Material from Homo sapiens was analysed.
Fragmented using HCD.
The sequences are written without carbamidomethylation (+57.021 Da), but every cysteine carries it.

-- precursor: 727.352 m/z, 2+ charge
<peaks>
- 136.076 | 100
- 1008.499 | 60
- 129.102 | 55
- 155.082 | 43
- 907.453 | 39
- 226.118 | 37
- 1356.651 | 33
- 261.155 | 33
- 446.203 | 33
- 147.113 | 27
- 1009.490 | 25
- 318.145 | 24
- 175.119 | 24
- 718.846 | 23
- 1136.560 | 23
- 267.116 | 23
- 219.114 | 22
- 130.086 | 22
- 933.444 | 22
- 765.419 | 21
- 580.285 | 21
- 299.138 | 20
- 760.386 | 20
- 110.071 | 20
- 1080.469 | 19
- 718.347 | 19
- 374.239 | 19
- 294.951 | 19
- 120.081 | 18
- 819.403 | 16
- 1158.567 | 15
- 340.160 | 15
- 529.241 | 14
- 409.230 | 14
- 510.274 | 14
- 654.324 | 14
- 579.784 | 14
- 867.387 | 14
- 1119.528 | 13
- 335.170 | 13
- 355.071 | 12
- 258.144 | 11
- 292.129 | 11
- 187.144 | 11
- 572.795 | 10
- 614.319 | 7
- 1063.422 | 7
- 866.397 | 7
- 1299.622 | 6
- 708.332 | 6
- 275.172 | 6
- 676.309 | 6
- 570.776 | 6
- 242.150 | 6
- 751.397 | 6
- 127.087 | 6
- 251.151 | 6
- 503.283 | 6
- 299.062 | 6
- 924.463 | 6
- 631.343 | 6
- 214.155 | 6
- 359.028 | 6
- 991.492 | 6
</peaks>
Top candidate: PGYQTFEQELNK (prob. 0.99)
Modified residues: none | Elemental formula: C65H96N16O22 | Calculated mass: 1452.6885 Da | Source protein: Zinc finger MYM-type protein 2 (ZMYM2, Q9UBW7)
Matched peaks: imm(F) (120.081) | a2 (127.087) | y1-H2O (129.102) | y1-NH3 (130.086) | imm(Y) (136.076) | y1 (147.113) | b2 (155.082) | y2 (261.155) | int YQ (292.129) | b3 (318.145) | y3 (374.239) | b4 (446.203) | y4 (503.283) | b5-H2O (529.241) | y5-NH3 (614.319) | y5 (631.343) | b6-H2O (676.309) | precursor-H2O 2+ (718.347) | precursor-NH3 2+ (718.846) | y6 (760.386) | y7 (907.453) | y8 (1008.499) | b9 (1080.469) | y9-NH3 (1119.528) | y9 (1136.560) | y10 (1299.622) | y11 (1356.651)